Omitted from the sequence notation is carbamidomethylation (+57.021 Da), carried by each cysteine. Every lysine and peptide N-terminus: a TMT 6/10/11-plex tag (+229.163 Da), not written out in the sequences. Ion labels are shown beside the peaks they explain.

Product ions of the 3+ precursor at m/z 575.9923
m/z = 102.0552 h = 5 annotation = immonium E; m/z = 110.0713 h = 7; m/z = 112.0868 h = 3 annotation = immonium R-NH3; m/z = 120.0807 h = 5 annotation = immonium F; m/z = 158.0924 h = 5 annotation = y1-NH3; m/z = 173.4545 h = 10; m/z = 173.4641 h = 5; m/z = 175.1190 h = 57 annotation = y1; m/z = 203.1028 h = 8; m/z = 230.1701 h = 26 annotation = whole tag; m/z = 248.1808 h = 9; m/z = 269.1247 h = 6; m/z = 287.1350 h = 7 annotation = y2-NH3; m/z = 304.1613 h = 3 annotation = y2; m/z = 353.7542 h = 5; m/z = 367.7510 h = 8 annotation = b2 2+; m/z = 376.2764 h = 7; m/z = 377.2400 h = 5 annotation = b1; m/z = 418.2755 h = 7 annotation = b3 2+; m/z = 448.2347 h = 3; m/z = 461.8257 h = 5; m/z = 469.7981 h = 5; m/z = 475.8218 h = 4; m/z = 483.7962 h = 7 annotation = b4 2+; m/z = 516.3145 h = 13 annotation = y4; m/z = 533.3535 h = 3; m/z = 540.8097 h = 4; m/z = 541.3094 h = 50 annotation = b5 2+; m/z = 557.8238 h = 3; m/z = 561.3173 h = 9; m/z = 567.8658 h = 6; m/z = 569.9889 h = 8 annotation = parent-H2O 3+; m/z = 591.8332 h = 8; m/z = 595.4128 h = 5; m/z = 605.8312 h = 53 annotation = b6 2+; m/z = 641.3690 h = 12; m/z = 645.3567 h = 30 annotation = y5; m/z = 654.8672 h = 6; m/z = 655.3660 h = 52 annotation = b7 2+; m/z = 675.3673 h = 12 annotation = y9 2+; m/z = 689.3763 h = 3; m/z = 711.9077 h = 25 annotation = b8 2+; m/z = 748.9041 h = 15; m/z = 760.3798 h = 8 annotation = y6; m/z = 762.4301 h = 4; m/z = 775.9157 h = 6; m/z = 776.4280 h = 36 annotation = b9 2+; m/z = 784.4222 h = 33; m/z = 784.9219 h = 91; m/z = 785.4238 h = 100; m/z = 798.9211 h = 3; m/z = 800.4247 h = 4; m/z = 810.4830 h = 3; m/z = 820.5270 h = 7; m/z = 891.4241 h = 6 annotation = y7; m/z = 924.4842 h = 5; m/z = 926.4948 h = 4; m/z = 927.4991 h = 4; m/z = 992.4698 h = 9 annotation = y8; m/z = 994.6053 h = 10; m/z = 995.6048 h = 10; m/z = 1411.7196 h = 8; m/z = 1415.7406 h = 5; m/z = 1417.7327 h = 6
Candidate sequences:
#1 FKTMDEVIER	99%
Mods: only the fixed ones; Molecular formula: C71[13C]8H130N16[15N]2O22S; Theoretical neutral mass: 1724.9537 Da; Mass error: +0.8 ppm; Bonds covered: 9 of 9; Protein match: Retinal dehydrogenase 2 (ALDH1A2, O94788); Protein positions: 428-437; Taxon: Homo sapiens; Stretches of unproven order: none

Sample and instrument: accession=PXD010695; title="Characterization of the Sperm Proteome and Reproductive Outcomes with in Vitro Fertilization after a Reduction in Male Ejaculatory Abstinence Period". The analysed material came from Homo sapiens. Conditions of this sample: material: sperm from semen; clinical group: normal. Proteolysis was carried out with trypsin. MS/MS on Orbitrap Fusion, fragmentation by HCD.